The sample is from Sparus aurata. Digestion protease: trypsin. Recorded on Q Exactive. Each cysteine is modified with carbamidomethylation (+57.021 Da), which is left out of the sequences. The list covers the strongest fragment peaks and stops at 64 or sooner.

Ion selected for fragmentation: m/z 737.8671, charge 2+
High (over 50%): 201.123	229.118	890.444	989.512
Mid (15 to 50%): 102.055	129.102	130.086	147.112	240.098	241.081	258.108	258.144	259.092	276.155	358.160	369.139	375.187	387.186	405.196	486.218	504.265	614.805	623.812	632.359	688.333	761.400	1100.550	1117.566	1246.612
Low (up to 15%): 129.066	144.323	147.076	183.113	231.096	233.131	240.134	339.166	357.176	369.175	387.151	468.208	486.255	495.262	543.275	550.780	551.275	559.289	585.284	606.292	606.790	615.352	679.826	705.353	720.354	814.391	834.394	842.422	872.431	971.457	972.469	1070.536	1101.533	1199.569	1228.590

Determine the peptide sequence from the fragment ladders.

The 2+ precursor ion, m/z 737.8671, has neutral mass 1473.720 Da.

y series from the C-terminal end, starting value H2O + H+ (19.018):
y1 147.112: +128.094 = K
y2 276.155: +129.043 = E
y3 405.196: +129.041 = E
y4 504.265: +99.069 = V
y5 632.359: +128.094 = K
y6 761.400: +129.041 = E
y7 890.444: +129.044 = E
y8 989.512: +99.068 = V
y9 1117.566: +128.054 = Q
y10 1246.612: +129.046 = E
Difference between MH+ and the last y ion: 228.11 = a gap consistent with D + L/I, or E + V

b series, N-terminal residue first, counted from a proton (1.007):
b2 229.118: +228.111 = a gap consistent with D + L/I, or E + V, or M + P
b3 358.160: +129.042 = E
b4 486.218: +128.058 = Q
b5 585.284: +99.066 = V
b 971.457: +386.173 = unidentified residues
b 1070.536: +99.079 = V
b 1199.569: +129.033 = E
Step from the final b ion to the whole peptide (MH+ - H2O): 257.15 = a gap consistent with E + K, or R + T

Sequence with mass gaps: (228.111 Da)EQVEEKVEEK.

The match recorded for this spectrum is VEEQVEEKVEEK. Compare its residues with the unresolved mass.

VE accounts for the 228.111 gap (calc. 228.111).
Calculated mass 1473.720 Da; observed 1473.720 Da.

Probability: 99%
Fragment ions:
m/z 229.118: b_2
m/z 201.123: a_2
m/z 890.444: y_7
m/z 989.512: y_8
m/z 258.144: y_2-18
m/z 129.102: y_1-18
m/z 486.218: b_4
m/z 614.805: y_10-18(2+)
m/z 276.155: y_2
m/z 358.160: b_3
m/z 147.112: y_1
m/z 761.400: y_6
m/z 1246.612: y_10
m/z 387.186: y_3-18
m/z 688.333: y_11(2+)
m/z 623.812: y_10(2+)
m/z 258.108: internal EQ
m/z 632.359: y_5
m/z 130.086: y_1-17
m/z 102.055: E immonium
m/z 240.098: internal EQ-18
m/z 259.092: internal EE
m/z 504.265: y_4
m/z 1100.550: y_9-17
m/z 369.139: internal EEQ-18
m/z 241.081: internal EE-18
m/z 405.196: y_3
m/z 1117.566: y_9
m/z 486.255: y_4-18
m/z 872.431: y_7-18
m/z 972.469: b_8 isotope
m/z 387.151: internal EEQ
m/z 971.457: b_8
m/z 339.166: internal EQV-18
m/z 559.289: y_9(2+)
m/z 550.780: y_9-17(2+)
m/z 357.176: internal EQV
m/z 1070.536: b_9
m/z 231.096: internal EE-28
m/z 1199.569: b_10
m/z 468.208: b_4-18
m/z 585.284: b_5
m/z 495.262: y_8(2+)